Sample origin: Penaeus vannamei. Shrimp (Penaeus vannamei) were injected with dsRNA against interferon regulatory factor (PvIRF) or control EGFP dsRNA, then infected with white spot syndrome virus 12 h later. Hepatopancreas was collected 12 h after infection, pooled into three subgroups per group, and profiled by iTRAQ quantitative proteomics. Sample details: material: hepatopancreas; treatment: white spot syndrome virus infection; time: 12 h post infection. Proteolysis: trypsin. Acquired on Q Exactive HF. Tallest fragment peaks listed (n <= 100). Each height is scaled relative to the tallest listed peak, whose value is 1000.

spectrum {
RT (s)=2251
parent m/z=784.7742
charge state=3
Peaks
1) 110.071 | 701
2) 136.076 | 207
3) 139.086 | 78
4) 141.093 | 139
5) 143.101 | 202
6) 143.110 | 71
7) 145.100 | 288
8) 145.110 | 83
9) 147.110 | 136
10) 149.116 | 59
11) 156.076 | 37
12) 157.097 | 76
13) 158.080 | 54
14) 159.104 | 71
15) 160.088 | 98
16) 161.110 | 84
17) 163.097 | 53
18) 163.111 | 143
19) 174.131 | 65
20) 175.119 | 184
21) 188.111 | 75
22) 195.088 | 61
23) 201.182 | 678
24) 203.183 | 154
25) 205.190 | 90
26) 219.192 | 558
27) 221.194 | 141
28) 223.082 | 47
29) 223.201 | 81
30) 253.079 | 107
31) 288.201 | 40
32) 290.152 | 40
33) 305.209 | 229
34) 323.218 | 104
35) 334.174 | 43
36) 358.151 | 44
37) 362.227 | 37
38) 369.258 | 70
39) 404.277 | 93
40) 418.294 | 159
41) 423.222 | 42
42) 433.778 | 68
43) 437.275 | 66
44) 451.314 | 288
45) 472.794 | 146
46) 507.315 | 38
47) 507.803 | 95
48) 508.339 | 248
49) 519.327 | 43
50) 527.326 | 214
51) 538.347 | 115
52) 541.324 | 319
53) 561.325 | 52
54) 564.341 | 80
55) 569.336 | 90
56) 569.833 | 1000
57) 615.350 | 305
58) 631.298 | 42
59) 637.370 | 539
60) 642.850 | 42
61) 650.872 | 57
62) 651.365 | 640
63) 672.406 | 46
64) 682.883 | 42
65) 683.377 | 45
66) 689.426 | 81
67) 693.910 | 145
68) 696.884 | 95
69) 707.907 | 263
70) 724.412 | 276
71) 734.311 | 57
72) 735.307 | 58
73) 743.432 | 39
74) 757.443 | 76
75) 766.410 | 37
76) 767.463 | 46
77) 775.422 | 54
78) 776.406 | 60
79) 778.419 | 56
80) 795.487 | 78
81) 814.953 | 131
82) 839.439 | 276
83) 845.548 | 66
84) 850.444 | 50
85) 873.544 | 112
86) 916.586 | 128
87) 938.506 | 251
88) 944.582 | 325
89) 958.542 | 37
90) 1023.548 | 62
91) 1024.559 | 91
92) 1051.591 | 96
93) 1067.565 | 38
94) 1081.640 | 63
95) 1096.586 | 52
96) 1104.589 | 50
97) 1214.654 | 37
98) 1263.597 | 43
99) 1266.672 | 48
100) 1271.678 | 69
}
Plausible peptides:
* [iTRAQ8plex]-IRDAIAHGYIVDSEGK[iTRAQ8plex], 0.99
Modified residues: an iTRAQ 8-plex tag on the N-terminus and an iTRAQ 8-plex tag on K16
Molecular formula: C90[13C]14H170N28[15N]2O31
Calculated mass: 2351.3059 Da
Bonds covered: 12 of 15
Order taken from the database: R2-D3, A4-I5, S13-E14
Fragment annotation: 451.314 [y1], 508.339 [y2], 724.412 [y4], 839.439 [y5], 938.506 [y6], 1051.591 [y7], 1214.654 [y8], 1271.678 [y9], 418.294 [b1], 689.426 [b3], 873.544 [b5], 437.275 [b5++], 944.582 [b6], 472.794 [b6++], 1081.640 [b7], 541.324 [b7++], 569.833 [b8++], 651.365 [b9++], 707.907 [b10++], 757.443 [b11++], 814.953 [b12++], 743.432 [b4-NH3], 561.325 [b8-NH3++], 642.850 [b9-NH3++], 845.548 [a5], 916.586 [a6], 195.088 [HG internal], 334.174 [GYI internal], 358.151 [HGY internal], 110.071 [imm. H], 136.076 [imm. Y]